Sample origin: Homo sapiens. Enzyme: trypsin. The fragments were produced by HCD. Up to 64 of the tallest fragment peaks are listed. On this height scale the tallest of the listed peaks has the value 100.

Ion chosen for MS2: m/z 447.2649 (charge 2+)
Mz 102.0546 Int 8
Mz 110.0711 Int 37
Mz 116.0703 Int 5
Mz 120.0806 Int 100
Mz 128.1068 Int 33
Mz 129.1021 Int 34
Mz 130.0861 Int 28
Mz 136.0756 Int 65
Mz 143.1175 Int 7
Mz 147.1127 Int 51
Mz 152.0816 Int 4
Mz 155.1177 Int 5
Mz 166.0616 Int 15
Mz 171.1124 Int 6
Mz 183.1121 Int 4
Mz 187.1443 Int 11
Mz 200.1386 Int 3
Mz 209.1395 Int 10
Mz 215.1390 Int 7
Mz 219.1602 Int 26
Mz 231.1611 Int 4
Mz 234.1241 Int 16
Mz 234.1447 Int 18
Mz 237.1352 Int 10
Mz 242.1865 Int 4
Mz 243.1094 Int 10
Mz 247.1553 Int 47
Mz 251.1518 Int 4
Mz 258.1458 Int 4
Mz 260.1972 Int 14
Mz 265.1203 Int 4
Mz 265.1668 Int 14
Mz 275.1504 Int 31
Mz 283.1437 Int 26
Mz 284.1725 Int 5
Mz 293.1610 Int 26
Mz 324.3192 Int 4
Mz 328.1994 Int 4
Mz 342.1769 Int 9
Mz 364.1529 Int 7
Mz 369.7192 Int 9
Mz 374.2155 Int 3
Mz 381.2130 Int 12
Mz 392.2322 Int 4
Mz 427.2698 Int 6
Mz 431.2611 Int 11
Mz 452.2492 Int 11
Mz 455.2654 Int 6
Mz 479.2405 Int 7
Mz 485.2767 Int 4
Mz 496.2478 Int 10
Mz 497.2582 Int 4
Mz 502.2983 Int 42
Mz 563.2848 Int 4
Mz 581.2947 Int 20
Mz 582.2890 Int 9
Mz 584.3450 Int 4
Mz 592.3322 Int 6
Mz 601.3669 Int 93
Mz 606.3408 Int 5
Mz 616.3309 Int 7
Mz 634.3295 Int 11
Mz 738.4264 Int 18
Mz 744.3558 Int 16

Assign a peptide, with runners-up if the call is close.
[+42.0106]-LHVAGNLK
Match probability: 99%
Other contenders: none in contention

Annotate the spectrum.
110.0711 imm H
128.1068 a_1
129.1021 y_1-18
130.0861 y_1-17
143.1175 VA-28 internal
147.1127 y_1
171.1124 VA internal
209.1395 HV-28 internal
237.1352 HV internal
242.1865 y_2-18
243.1094 AGN internal
260.1972 y_2
265.1668 a_2
275.1504 b_2-18
293.1610 b_2
342.1769 VAGN internal
369.7192 y_7^2
374.2155 b_7^2
392.2322 b_3
431.2611 y_4
485.2767 y_5-17
502.2983 y_5
584.3450 y_6-17
601.3669 y_6
606.3408 a_6
634.3295 b_6
738.4264 y_7

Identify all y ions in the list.
y1, y2, y4, y5, y6 and y7.

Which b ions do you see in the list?
b2, b3, b6 and b7.

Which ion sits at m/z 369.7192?
The annotation at m/z 369.7192 is y_7^2, which stands for the last 7 residues (HVAGNLK), charge 2+.

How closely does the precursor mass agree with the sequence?
Taking 447.2638 as the calculated m/z, the error equals +2.5 ppm.